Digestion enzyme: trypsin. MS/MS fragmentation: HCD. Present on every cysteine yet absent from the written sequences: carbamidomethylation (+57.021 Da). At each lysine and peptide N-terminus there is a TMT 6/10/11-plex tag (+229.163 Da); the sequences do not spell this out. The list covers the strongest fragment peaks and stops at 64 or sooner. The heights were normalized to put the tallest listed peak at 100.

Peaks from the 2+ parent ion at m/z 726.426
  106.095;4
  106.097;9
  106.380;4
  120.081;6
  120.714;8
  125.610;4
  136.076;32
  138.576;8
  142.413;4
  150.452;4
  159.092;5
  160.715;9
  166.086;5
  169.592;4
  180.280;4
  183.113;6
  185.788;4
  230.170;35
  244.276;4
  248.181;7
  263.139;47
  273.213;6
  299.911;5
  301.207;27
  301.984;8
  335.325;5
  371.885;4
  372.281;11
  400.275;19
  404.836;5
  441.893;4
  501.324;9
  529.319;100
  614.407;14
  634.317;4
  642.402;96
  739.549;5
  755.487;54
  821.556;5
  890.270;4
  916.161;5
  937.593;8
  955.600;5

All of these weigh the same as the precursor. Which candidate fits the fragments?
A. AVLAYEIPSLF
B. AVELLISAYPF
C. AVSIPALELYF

Answer: B

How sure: very likely, 90%
Fragment matches: 166.086 y1+ | 263.139 y2+ | 301.207 b1+ | 400.275 b2+ | 529.319 b3+ | 642.402 b4+ | 755.487 b5+ | 955.600 b7+ | 937.593 b7-H2O+ | 273.213 a1+ | 372.281 a2+ | 501.324 a3+ | 614.407 a4+ | 120.081 imm F | 136.076 imm Y | 230.170 cleaved tag